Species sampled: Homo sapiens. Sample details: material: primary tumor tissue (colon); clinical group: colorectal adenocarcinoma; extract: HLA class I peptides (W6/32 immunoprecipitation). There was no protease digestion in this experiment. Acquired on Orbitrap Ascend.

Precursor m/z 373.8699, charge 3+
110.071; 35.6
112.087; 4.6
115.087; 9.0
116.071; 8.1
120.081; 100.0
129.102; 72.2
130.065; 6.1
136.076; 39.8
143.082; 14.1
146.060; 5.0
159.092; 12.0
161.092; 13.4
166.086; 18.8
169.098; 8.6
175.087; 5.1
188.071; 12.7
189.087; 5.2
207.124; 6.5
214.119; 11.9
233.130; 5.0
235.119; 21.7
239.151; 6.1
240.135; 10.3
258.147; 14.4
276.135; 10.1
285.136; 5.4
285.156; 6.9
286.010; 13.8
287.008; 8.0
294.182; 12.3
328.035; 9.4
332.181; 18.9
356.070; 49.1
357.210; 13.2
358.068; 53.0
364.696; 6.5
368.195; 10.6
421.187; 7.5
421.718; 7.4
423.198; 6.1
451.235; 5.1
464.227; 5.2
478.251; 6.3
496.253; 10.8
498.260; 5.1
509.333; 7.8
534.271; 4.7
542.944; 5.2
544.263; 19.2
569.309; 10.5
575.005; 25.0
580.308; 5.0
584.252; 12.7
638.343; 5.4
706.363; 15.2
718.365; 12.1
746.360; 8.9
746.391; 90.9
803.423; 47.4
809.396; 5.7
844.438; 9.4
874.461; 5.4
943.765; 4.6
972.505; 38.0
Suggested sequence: KTSPHFQKF
P(correct): 99%
Modified residues: none; Elemental formula: C53H78N14O13; Calculated mass: 1118.5873 Da; Bond coverage: 6 of 8; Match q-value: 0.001; Species: Homo sapiens; Measured neutral mass: 1118.588 Da; Order not shown by the fragments: T2-S3, F6-Q7
Fragment assignments:
y1 166.09
y2 294.18
y4 569.31
y4^2+ 285.16
y5 706.36
y6 803.42
y8^2+ 496.25
b3^2+ 159.09
b5-NH3 534.27
b7-NH3 809.40
precursor-NH3^3+ 368.20
internal TSPH 423.20
internal PHFQK 638.34
imm. H 110.07
imm. F 120.08